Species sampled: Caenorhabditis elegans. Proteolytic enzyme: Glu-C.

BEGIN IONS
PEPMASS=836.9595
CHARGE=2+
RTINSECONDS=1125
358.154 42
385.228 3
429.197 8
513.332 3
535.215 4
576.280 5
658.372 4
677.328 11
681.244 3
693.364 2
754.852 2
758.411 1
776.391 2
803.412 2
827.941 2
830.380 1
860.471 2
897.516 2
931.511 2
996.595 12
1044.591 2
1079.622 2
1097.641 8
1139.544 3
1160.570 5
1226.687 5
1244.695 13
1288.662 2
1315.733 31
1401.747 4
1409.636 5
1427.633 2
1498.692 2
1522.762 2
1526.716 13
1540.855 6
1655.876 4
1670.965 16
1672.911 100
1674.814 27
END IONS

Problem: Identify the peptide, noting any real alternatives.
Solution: TGIIKPGMVVTFAPQN
Confidence in the match: high

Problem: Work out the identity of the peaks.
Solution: 513.332 (b5), 576.280 (y5), 658.372 (b13^2), 677.328 (y6), 776.391 (y7), 827.941 (precursor-H2O^2), 897.516 (b9), 996.595 (b10), 1079.622 (b11-H2O), 1097.641 (b11), 1160.570 (y11), 1226.687 (b12-H2O), 1244.695 (b12), 1288.662 (y12), 1315.733 (b13), 1401.747 (y13), 1540.855 (b15)

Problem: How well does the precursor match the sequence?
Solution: Against the calculated m/z of 836.9582, the error is +1.6 ppm.